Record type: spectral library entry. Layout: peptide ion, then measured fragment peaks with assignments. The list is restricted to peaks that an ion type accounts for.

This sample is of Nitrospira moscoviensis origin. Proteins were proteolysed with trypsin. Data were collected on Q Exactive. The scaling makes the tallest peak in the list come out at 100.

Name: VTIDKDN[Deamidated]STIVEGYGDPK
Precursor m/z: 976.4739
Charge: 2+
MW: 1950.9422
136.074 ... 1 <Imm-Y>
147.112 ... 14 <y_1>
173.128 ... 8 <a_2>
183.111 ... 4 <b_2-18>
187.142 ... 4 <internal-TI-28>
201.122 ... 16 <b_2>
215.137 ... 2 <internal-TI>
226.153 ... 17 <y_2-18>
227.137 ... 1 <y_2-17>
229.116 ... 3 <internal-ID>
244.128 ... 9 <internal-DK>
244.164 ... 100 <y_2>
296.195 ... 7 <b_3-18>
330.164 ... 6 <internal-TID>
359.153 ... 5 <internal-DKD>
393.137 ... 2 <internal-GYGD>
399.189 ... 1 <y_4-17>
416.212 ... 5 <y_4>
429.232 ... 5 <b_4>
474.181 ... 4 <internal-DKDN[Deamidated]>
557.327 ... 2 <b_5>
579.274 ... 2 <y_5>
636.296 ... 8 <y_6>
654.342 ... 3 <b_6-18>
672.353 ... 5 <b_6>
762.361 ... 3 <y_14(2+)>
765.334 ... 7 <y_7>
787.378 ... 7 <b_7>
811.358 ... 2 <y_15-17(2+)>
864.403 ... 7 <y_8>
874.408 ... 4 <b_8>
957.438 ... 2 <b_9-18>
1070.544 ... 2 <b_10-18>
1078.539 ... 2 <y_10>
1088.544 ... 3 <b_10>
1165.563 ... 5 <y_11>
1169.608 ... 1 <b_11-18>
1187.615 ... 2 <b_11>
1395.607 ... 9 <y_13>
1638.719 ... 2 <y_15>
1690.778 ... 2 <b_16-18>
1691.739 ... 2 <b_16-17>
1708.782 ... 5 <b_16>
Chance of being right: 99%

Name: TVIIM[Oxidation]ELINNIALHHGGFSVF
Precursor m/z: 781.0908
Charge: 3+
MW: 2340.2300
166.087 ... 12 <y_1>
173.129 ... 100 <a_2>
183.114 ... 2 <b_2-18>
185.130 ... 2 <internal-IA>
185.166 ... 3 <internal-VI-28>
187.109 ... 2 <internal-SV>
199.181 ... 18 <internal-II-28>
200.140 ... 3 <internal-IN-28>
201.124 ... 65 <b_2>
213.161 ... 2 <internal-VI>
215.140 ... 6 <internal-EL-28>
227.176 ... 10 <internal-II>
228.134 ... 4 <internal-IN>
229.095 ... 3 <internal-NN>
243.134 ... 4 <internal-EL>
249.091 ... 4 <internal-M[Oxidation]E-28>
259.074 ... 3 <internal-M[Oxidation]E-18>
261.128 ... 7 <internal-IM[Oxidation]>
265.155 ... 3 <y_2>
275.124 ... 3 <internal-HH>
277.086 ... 17 <internal-M[Oxidation]E>
296.199 ... 2 <b_3-18>
314.208 ... 16 <b_3>
342.179 ... 4 <internal-INN>
372.160 ... 2 <internal-IM[Oxidation]E-18>
374.213 ... 6 <internal-IIM[Oxidation]>
390.170 ... 25 <internal-IM[Oxidation]E>
459.251 ... 3 <internal-ALHH>
503.254 ... 17 <internal-IIM[Oxidation]E>
685.362 ... 2 <b_6-18>
703.376 ... 2 <b_6>
750.359 ... 9 <y_7>
763.407 ... 2 <y_14(2+)>
816.448 ... 2 <b_7>
887.411 ... 7 <y_8>
1000.499 ... 4 <y_9>
1071.535 ... 10 <y_10>
1184.620 ... 4 <y_11>
1298.674 ... 3 <y_12>
1412.712 ... 7 <y_13>
1525.800 ... 4 <y_14>
Chance of being right: 99%